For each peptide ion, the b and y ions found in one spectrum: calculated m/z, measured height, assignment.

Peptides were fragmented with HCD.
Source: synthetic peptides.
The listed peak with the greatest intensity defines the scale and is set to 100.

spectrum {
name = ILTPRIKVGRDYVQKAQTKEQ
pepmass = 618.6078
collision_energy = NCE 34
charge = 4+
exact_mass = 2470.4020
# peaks
(147.076,68) <y1>
(227.175,57) <b2>
(276.119,13) <y2>
(328.223,5) <b3>
(404.214,31) <y3>
(408.219,3) <y10^3>
(416.730,7) <y7^2>
(505.262,53) <y4>
(567.877,7) <b10^2>
(613.704,39) <b16^3>
(625.391,20) <b11^2>
(633.320,35) <y5>
(656.390,10) <b17^3>
(690.072,11) <b18^3>
(704.357,55) <y6>
(706.922,19) <b12^2>
(715.403,23) <y18^3>
(732.771,46) <b19^3>
(749.085,88) <y19^3>
(756.456,53) <b13^2>
(775.785,27) <b20^3>
(786.780,100) <y20^3>
(820.486,94) <b14^2>
(832.452,20) <y7>
(884.533,48) <b15^2>
(920.052,8) <b16^2>
(984.081,6) <b17^2>
}

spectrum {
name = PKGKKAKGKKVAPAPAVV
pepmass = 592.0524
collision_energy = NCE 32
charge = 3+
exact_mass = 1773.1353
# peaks
(118.086,8) <y1>
(217.155,18) <y2>
(226.155,10) <b2>
(283.176,2) <b3>
(369.753,1) <b7^2>
(385.245,8) <y4>
(411.271,4) <b4>
(462.311,1) <b9^2>
(526.359,1) <b10^2>
(539.366,4) <b5>
(575.893,1) <b11^2>
(582.877,4) <y12^2>
(610.404,4) <b6>
(611.411,8) <b12^2>
(659.938,7) <b13^2>
(695.456,58) <b14^2>
(738.498,3) <b7>
(743.983,3) <b15^2>
(775.001,2) <y16^2>
(779.501,100) <b16^2>
(829.035,16) <b17^2>
(839.049,1) <y17^2>
(851.535,1) <y9>
(923.615,1) <b9>
(979.630,1) <y10>
(1164.746,1) <y12>
(1221.815,2) <b12>
}

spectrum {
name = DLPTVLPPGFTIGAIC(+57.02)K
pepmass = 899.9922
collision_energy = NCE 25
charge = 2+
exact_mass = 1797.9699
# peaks
(147.113,1) <y1>
(229.118,1) <b2>
(307.143,2) <y2>
(326.171,1) <b3>
(420.228,1) <y3>
(427.219,4) <b4>
(491.265,1) <y4>
(526.287,20) <b5>
(532.284,1) <y10^2>
(548.286,2) <y5>
(580.810,14) <y11^2>
(637.352,2) <y12^2>
(639.371,26) <b6>
(661.370,1) <y6>
(686.886,1) <y13^2>
(736.424,1) <b7>
(762.418,1) <y7>
(785.937,16) <y15^2>
(842.479,1) <y16^2>
(909.486,1) <y8>
(966.508,2) <y9>
(1037.567,1) <b10>
(1063.560,5) <y10>
(1160.613,100) <y11>
(1251.698,1) <b12>
(1273.697,20) <y12>
(1372.766,2) <y13>
(1379.757,1) <b14>
(1473.813,1) <y14>
(1570.866,1) <y15>
}

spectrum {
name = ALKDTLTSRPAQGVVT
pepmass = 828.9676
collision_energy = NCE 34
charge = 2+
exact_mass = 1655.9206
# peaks
(120.066,10) <y1>
(185.128,27) <b2>
(219.134,33) <y2>
(313.223,10) <b3>
(428.250,69) <b4>
(493.785,7) <b9^2>
(503.282,3) <y5>
(529.298,27) <b5>
(542.311,2) <b10^2>
(564.822,2) <y11^2>
(577.830,3) <b11^2>
(641.859,8) <b12^2>
(642.382,17) <b6>
(670.370,45) <b13^2>
(671.372,14) <y7>
(719.904,31) <b14^2>
(736.907,13) <y14^2>
(743.430,4) <b7>
(769.438,23) <b15^2>
(827.473,14) <y8>
(914.505,44) <y9>
(986.563,23) <b9>
(1015.553,89) <y10>
(1083.616,4) <b10>
(1128.637,51) <y11>
(1154.653,6) <b11>
(1229.685,70) <y12>
(1282.711,12) <b12>
(1339.733,12) <b13>
(1344.712,100) <y13>
(1438.801,12) <b14>
(1472.807,18) <y14>
}

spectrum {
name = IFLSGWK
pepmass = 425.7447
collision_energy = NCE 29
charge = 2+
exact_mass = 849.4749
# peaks
(147.113,10) <y1>
(261.160,27) <b2>
(333.192,13) <y2>
(369.203,1) <y6^2>
(374.244,1) <b3>
(390.214,19) <y3>
(477.246,46) <y4>
(590.330,100) <y5>
(737.398,78) <y6>
}

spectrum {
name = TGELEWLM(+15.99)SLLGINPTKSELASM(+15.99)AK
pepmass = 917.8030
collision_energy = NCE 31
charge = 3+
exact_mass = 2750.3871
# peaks
(147.113,23) <y1>
(159.076,47) <b2>
(288.119,100) <b3>
(383.194,22) <y7^2>
(401.203,32) <b4>
(452.217,17) <y4>
(523.254,12) <y5>
(530.246,34) <b5>
(589.808,11) <y11^2>
(636.339,12) <y6>
(646.829,16) <y12^2>
(716.325,11) <b6>
(731.882,16) <y14^2>
(788.424,35) <y15^2>
(829.409,16) <b7>
(852.413,16) <y8>
(888.482,29) <y17^2>
(962.000,23) <y18^2>
(980.508,8) <y9>
(1018.542,31) <y19^2>
(1111.582,32) <y20^2>
(1178.609,20) <y11>
(1292.651,17) <y12>
(1462.757,12) <y14>
}

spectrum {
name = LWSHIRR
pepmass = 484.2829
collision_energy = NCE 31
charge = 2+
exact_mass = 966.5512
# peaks
(175.119,100) <y1>
(291.185,14) <y4^2>
(300.171,25) <b2>
(331.220,5) <y2>
(334.701,44) <y5^2>
(427.741,54) <y6^2>
(444.304,8) <y3>
(524.262,8) <b4>
(581.363,8) <y4>
(637.346,9) <b5>
(668.395,33) <y5>
(793.447,35) <b6>
(854.474,5) <y6>
}

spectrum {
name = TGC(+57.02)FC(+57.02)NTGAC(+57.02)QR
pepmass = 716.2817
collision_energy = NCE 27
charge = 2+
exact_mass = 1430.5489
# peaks
(159.076,7) <b2>
(175.119,19) <y1>
(303.178,16) <y2>
(319.107,57) <b3>
(463.208,36) <y3>
(466.175,15) <b4>
(534.245,18) <y4>
(557.232,11) <y9^2>
(591.267,89) <y5>
(626.206,13) <b5>
(637.247,32) <y10^2>
(665.758,9) <y11^2>
(692.314,50) <y6>
(740.249,11) <b6>
(806.357,71) <y7>
(841.297,7) <b7>
(966.388,100) <y8>
(1113.456,79) <y9>
}

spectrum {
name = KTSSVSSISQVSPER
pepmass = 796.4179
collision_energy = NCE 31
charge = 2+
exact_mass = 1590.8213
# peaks
(175.119,17) <y1>
(230.150,14) <b2>
(317.182,3) <b3>
(401.214,17) <y3>
(488.246,26) <y4>
(503.282,18) <b5>
(587.315,13) <y5>
(590.314,5) <b6>
(677.346,4) <b7>
(715.373,6) <y6>
(732.370,11) <y14^2>
(790.430,14) <b8>
(802.405,44) <y7>
(877.463,4) <b9>
(915.489,15) <y8>
(1002.521,28) <y9>
(1089.553,100) <y10>
(1104.589,4) <b11>
(1188.622,20) <y11>
(1275.654,17) <y12>
(1362.686,40) <y13>
(1463.734,32) <y14>
}

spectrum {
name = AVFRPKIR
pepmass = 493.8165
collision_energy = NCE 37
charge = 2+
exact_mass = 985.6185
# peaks
(171.113,26) <b2>
(175.119,100) <y1>
(288.203,6) <y2>
(474.282,17) <b4>
(513.351,61) <y4>
(699.430,21) <b6>
(812.514,13) <b7>
}

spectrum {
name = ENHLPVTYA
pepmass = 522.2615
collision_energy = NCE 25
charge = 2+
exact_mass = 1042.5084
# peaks
(253.118,100) <y2>
(296.148,2) <b5^2>
(345.682,2) <b6^2>
(354.166,16) <y3>
(381.152,15) <b3>
(396.206,9) <b7^2>
(453.234,1) <y4>
(477.738,16) <b8^2>
(494.236,75) <b4>
(550.287,5) <y5>
(591.289,4) <b5>
(663.371,1) <y6>
(690.357,38) <b6>
(791.405,71) <b7>
(954.468,8) <b8>
}